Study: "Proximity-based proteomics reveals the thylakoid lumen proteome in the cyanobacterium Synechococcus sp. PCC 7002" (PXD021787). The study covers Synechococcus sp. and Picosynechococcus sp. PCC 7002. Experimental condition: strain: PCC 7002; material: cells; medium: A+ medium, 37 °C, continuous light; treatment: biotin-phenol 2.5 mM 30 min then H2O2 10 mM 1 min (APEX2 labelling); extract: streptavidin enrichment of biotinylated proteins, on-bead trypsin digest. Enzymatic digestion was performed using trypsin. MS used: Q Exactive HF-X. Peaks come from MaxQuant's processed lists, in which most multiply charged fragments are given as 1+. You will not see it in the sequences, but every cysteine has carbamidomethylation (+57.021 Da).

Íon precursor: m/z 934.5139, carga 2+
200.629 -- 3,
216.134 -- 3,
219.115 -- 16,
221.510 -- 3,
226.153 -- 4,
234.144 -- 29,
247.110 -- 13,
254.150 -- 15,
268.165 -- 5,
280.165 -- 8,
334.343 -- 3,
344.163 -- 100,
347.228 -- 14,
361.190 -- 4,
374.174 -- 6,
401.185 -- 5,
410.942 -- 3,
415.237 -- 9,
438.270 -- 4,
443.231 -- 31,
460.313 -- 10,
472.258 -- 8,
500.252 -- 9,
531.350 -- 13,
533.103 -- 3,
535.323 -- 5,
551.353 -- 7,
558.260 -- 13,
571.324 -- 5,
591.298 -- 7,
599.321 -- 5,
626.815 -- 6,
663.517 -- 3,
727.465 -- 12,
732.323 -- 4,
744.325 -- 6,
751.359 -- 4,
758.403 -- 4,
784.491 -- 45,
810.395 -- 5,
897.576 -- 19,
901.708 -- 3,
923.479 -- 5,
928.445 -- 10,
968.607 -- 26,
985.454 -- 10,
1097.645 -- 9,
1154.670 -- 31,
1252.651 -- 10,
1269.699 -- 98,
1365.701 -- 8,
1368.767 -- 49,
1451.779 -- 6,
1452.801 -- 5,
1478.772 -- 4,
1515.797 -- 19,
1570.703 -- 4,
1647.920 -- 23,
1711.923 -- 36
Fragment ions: [(234.144, "y2"), (347.228, "y3"), (460.313, "y4"), (531.350, "y5"), (727.465, "y7"), (784.491, "y8"), (897.576, "y9"), (968.607, "y10"), (1097.645, "y11"), (1154.670, "y12"), (1269.699, "y13"), (1368.767, "y14"), (1515.797, "y15"), (758.403, "y15²⁺"), (1711.923, "y17"), (254.150, "b3"), (500.252, "b5"), (599.321, "b6"), (216.134, "y2-H2O"), (1647.920, "y17-CH4SO"), (535.323, "b6-CH4SO"), (226.153, "a3"), (472.258, "a5"), (571.324, "a6"), (219.115, "internal-VM[+15.9949]-CO"), (247.110, "internal-VM[+15.9949]"), (268.165, "internal-LGP"), (344.163, "internal-PVM[+15.9949]"), (443.231, "internal-VPVM[+15.9949]"), (558.260, "internal-PVM[+15.9949]VN[+0.9840]")]
Potential peptides: {"GVPVM[+15.9949]VN[+0.9840]GEALGPVALISK": "99%"}
Formula: C83H142N20O26S
Theoretical neutral mass: 1867.0125 Da
Mass error: +0.4 ppm
Backbone bonds with an ion: 15 of 18
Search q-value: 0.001
From protein: Argininosuccinate synthase (argG, B1XN65)
Neutral mass: 1867.013 Da
Residues the ladder does not order: G1-V2, P13-V14, S18-K19